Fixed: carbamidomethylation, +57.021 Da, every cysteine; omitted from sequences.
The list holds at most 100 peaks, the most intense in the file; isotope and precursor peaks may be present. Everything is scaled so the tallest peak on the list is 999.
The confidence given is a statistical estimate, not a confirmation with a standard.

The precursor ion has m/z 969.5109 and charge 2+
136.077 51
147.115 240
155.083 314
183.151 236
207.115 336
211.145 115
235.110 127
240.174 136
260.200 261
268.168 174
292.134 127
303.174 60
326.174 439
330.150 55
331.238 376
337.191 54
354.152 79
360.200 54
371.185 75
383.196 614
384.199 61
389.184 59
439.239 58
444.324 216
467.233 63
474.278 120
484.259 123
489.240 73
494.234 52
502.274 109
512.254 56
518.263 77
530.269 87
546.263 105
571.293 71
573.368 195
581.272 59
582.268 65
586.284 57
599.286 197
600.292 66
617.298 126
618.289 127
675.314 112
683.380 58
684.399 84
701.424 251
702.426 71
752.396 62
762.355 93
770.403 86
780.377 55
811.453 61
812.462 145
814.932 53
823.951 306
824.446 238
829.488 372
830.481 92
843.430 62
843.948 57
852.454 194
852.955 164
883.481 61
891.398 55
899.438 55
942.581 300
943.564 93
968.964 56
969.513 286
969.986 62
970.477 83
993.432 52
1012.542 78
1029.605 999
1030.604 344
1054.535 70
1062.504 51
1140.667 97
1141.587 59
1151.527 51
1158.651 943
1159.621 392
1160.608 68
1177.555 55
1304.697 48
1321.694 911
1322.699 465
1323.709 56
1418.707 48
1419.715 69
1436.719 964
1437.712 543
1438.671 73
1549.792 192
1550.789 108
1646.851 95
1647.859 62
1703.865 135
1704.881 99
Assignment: SFGPLDYESLQQELALK 99%
PTMs: none | Theoretical neutral mass: 1936.9782 Da | Intensity explained: 77% | Bond coverage: 15 of 16 | Precursor neutral mass: 1937.007 Da | Termini: one end was not made by the enzyme
Annotation: y1 = 147.12 | y2 = 260.20 | y3 = 331.24 | y4 = 444.32 | y5 = 573.37 | y6 = 701.42 | y7 = 829.49 | y8 = 942.58 | y9 = 1029.61 | y10 = 1158.65 | y11 = 1321.69 | y12 = 1436.72 | y14 = 1646.85 | y14^2 = 823.95 | y15^2 = 852.45 | b2 = 235.11 | b3 = 292.13 | b4 = 389.18 | b5 = 502.27 | b6 = 617.30 | b7 = 780.38 | y6-17 = 684.40 | y7-17 = 812.46 | y11-17 = 1304.70 | y12-18 = 1418.71 | y12-17 = 1419.72 | y14-18^2 = 814.93 | y15-17^2 = 843.95 | b5-18 = 484.26 | b6-18 = 599.29 | b7-18 = 762.36 | b8-18 = 891.40 | a2 = 207.12 | a5 = 474.28 | p^2 = 969.51 | int. GP = 155.08 | int. PL-28 = 183.15 | int. PL = 211.15 | int. GPL = 268.17 | int. PLD = 326.17 | int. GPLD = 383.20 | int. PLDY = 489.24 | Y immonium = 136.08 | int. GPLD M+1 = 384.20 | b6-18 M+1 = 600.29 | y6 M+1 = 702.43 | y14^2 M+1 = 824.45 | y15^2 M+1 = 852.96 | y9 M+1 = 1030.60 | y11 M+1 = 1322.70 | y11 M+2 = 1323.71 | y12 M+1 = 1437.71 | y14 M+1 = 1647.86

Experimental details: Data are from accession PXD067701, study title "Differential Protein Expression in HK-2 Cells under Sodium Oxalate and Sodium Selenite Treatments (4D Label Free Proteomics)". Organism of origin: Homo sapiens. The digesting enzyme was trypsin. Fragment spectra were generated by HCD and measured on Q Exactive.